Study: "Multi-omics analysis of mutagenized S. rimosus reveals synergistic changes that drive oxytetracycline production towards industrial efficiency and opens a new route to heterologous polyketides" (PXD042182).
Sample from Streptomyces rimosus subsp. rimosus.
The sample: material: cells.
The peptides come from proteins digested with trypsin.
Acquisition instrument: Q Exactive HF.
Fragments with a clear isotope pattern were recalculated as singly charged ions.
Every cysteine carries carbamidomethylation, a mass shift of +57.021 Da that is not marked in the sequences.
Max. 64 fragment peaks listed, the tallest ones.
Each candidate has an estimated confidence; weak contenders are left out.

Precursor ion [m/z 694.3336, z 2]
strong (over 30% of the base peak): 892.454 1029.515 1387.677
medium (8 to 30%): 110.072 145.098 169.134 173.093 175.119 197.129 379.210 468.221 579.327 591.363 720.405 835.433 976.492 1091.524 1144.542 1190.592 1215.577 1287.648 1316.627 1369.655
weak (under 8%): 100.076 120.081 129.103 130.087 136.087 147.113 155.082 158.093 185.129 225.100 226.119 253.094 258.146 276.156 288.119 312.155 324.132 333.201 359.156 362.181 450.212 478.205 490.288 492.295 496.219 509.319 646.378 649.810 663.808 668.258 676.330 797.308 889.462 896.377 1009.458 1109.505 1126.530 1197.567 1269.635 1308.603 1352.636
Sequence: ATADHGDEVIGFR 0.99
PTMs: none | Chemical formula: C59H90N18O21 | Precursor mass error: -0.1 ppm | Intensity explained: 53% | Backbone bonds with an ion: 11 of 12 | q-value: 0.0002 | From protein: ATP-dependent 6-phosphofructokinase (pfkA2, A0ABY3ZCT0) | Protein's organism: Streptomyces rimosus | Neutral mass: 1386.653 Da | Order taken from the database: G11-F12
Identified fragments: y(1)+ at 175.12 | y(3)+ at 379.21 | y(4)+ at 492.30 | y(5)+ at 591.36 | y(6)+ at 720.41 | y(7)+ at 835.43 | y(8)+ at 892.45 | y(9)+ at 1029.52 | y(10)+ at 1144.54 | y(11)+ at 1215.58 | y(12)+ at 1316.63 | b(2)+ at 173.09 | b(4)+ at 359.16 | b(5)+ at 496.22 | b(8)+ at 797.31 | b(9)+ at 896.38 | b(10)+ at 1009.46 | y(1)-NH3+ at 158.09 | y(3)-NH3+ at 362.18 | y(10)-H2O+ at 1126.53 | y(11)-H2O+ at 1197.57 | y(12)-H2O++ at 649.81 | b(2)-H2O+ at 155.08 | b(3)-H2O+ at 226.12 | b(5)-H2O+ at 478.21 | a(2)+ at 145.10 | a(5)+ at 468.22 | DH-CO internal at 225.10 | DH internal at 253.09 | TAD internal at 288.12 | ADH internal at 324.13 | immonium H at 110.07 | immonium F at 120.08